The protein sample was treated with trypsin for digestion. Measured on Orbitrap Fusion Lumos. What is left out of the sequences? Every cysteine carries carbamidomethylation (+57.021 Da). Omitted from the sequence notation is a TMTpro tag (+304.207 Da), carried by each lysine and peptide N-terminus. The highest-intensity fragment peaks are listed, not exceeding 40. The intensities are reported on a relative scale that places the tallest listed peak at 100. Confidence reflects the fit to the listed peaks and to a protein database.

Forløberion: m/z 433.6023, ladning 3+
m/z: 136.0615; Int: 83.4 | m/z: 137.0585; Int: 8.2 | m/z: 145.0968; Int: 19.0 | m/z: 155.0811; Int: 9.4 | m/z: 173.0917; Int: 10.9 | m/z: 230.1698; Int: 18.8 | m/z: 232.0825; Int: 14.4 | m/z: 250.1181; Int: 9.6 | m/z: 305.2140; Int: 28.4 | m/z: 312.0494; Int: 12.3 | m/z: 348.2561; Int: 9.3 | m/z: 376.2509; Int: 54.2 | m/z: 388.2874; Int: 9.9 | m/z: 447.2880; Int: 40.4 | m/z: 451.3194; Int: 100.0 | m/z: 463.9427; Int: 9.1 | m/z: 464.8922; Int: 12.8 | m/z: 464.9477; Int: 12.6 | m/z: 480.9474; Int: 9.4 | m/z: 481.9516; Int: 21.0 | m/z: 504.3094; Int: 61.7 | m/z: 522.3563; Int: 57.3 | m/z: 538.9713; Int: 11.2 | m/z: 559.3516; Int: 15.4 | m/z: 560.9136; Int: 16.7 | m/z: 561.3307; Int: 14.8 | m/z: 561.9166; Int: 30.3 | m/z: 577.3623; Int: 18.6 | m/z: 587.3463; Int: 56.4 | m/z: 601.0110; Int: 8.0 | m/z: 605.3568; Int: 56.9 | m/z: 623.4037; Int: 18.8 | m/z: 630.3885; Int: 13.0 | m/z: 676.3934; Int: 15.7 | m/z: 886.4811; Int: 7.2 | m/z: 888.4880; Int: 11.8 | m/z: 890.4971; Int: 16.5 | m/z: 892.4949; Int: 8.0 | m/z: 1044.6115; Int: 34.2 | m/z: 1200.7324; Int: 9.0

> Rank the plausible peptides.
#1 AAGTATAK - 99%

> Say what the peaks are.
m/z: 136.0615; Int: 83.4 [?] | m/z: 137.0585; Int: 8.2 [?] | m/z: 145.0968; Int: 19.0 [int. TA-CO] | m/z: 155.0811; Int: 9.4 [int. TA-H2O] | m/z: 173.0917; Int: 10.9 [int. TA] | m/z: 230.1698; Int: 18.8 [?] | m/z: 232.0825; Int: 14.4 [?] | m/z: 250.1181; Int: 9.6 [?] | m/z: 305.2140; Int: 28.4 [whole tag] | m/z: 312.0494; Int: 12.3 [?] | m/z: 348.2561; Int: 9.3 [a1] | m/z: 376.2509; Int: 54.2 [b1] | m/z: 388.2874; Int: 9.9 [?] | m/z: 447.2880; Int: 40.4 [b2] | m/z: 451.3194; Int: 100.0 [y1] | m/z: 463.9427; Int: 9.1 [?] | m/z: 464.8922; Int: 12.8 [?] | m/z: 464.9477; Int: 12.6 [?] | m/z: 480.9474; Int: 9.4 [?] | m/z: 481.9516; Int: 21.0 [?] | m/z: 504.3094; Int: 61.7 [b3] | m/z: 522.3563; Int: 57.3 [y2] | m/z: 538.9713; Int: 11.2 [?] | m/z: 559.3516; Int: 15.4 [?] | m/z: 560.9136; Int: 16.7 [?] | m/z: 561.3307; Int: 14.8 [?] | m/z: 561.9166; Int: 30.3 [?] | m/z: 577.3623; Int: 18.6 [a4] | m/z: 587.3463; Int: 56.4 [b4-H2O] | m/z: 601.0110; Int: 8.0 [?] | m/z: 605.3568; Int: 56.9 [b4] | m/z: 623.4037; Int: 18.8 [y3] | m/z: 630.3885; Int: 13.0 [?] | m/z: 676.3934; Int: 15.7 [b5] | m/z: 886.4811; Int: 7.2 [?] | m/z: 888.4880; Int: 11.8 [?] | m/z: 890.4971; Int: 16.5 [?] | m/z: 892.4949; Int: 8.0 [?] | m/z: 1044.6115; Int: 34.2 [?] | m/z: 1200.7324; Int: 9.0 [?]

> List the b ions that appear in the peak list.
b1, b2, b3, b4 and b5.

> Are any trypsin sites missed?
Zero missed sites.

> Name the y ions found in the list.
y1, y2 and y3.

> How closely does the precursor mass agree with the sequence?
A theoretical m/z of 433.6023 puts the error at 0.0 ppm.